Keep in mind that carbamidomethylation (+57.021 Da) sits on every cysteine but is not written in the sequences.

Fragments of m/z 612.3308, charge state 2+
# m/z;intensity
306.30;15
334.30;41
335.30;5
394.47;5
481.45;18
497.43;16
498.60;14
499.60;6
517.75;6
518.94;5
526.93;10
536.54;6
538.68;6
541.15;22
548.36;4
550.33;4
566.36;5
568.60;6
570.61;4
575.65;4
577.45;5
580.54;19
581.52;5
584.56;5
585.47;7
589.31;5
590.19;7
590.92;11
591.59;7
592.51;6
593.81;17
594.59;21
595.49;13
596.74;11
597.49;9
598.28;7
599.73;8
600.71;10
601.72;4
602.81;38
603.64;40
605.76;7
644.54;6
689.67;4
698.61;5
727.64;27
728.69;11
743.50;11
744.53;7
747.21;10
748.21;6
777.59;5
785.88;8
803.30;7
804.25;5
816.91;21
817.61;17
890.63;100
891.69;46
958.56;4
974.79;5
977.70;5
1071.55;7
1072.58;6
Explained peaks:
- 394.47: y3 +QLK[Label:13C(6)]
- 481.45: y4 +S
- 580.54: y5 +V
- 727.64: y6 +F
- 890.63: y7 +Y
- 334.30: b2 +FW
- 497.43: b3 +Y
- 644.54: b4 +F
- 743.50: b5 +V
- 958.56: b7 +SQ
- 306.30: a2
- 603.64: prec-H2O(2+)
- 581.52: y5 isotope
- 728.69: y6 isotope
- 891.69: y7 isotope
Ranking:
1. FWYFVSQLK[Label:13C(6)] (almost certain, 99%)
Mass error: -0.9 ppm
Matched intensity: 46%
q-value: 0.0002
From protein: Large ribosomal subunit protein eL20 (RPL18A, Q02543)
Residues: 44-52
Species: Homo sapiens
Observed mass: 1222.647 Da

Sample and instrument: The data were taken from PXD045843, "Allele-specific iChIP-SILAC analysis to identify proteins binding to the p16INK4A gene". Material from Homo sapiens was analysed. Insertional ChIP (iChIP) was used to identify proteins binding to the p16INK4A gene in the human colon cancer cell line HCT116. A LexA-binding element was knocked into the p16INK4A promoter, a 3xFLAG-tagged LexA DNA-binding domain was expressed, and heavy and light SILAC-labelled cells were mixed, immunoprecipitated with anti-FLAG and analysed by LC-MS/MS. Experimental condition: strain: HCT116; material: cells; treatment: anti-FLAG immunoprecipitation (iChIP of p16INK4A locus). Digestion was done with trypsin. Tandem mass spectra were obtained on LTQ Orbitrap Velos by means of CID fragmentation. Fragment m/z values are accurate only to about 0.5.